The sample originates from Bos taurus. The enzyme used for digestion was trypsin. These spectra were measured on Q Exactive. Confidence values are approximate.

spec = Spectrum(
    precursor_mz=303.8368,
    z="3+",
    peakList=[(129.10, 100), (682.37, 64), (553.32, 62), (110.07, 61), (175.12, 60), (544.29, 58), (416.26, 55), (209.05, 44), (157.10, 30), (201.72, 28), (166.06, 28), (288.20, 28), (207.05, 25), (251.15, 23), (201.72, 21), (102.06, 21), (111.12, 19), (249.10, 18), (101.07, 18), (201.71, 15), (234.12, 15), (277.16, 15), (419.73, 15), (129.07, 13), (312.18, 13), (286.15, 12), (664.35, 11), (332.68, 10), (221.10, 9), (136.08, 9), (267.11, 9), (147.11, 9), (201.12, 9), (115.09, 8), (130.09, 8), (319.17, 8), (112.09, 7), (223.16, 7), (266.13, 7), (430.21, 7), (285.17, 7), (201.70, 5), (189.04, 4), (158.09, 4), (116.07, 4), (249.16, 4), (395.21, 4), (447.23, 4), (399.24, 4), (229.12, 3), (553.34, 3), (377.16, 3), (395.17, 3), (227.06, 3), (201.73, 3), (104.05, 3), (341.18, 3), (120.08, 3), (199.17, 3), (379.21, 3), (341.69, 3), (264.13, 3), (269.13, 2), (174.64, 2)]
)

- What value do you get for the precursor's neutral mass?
  The m/z less the proton mass (1.00728), all multiplied by 3, is 908.489 Da.

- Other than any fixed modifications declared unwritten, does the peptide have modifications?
  No, there is none to report.

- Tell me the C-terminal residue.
  Arginine [R].

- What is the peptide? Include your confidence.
  AGVEHQLR, 0.99

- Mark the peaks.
  m/z 175.12: y1
m/z 288.20: y2
m/z 416.26: y3
m/z 553.32: y4
m/z 277.16: y4++
m/z 682.37: y5
m/z 341.69: y5++
m/z 419.73: y7++
m/z 129.07: b2
m/z 158.09: y1-NH3
m/z 399.24: y3-NH3
m/z 664.35: y5-H2O
m/z 332.68: y5-H2O++
m/z 101.07: a2
m/z 377.16: int EHQ-H2O
m/z 379.21: int HQL
m/z 395.17: int EHQ
m/z 102.06: E immonium
m/z 110.07: H immonium
m/z 112.09: R-NH3 immonium

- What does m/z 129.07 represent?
  mz=129.07; ion=b2; description=the first 2 residues (AG), charge 1+

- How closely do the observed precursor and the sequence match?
  By calculation the m/z is 303.8349, which means an error of +6.3 ppm.

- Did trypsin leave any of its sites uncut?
  None were missed.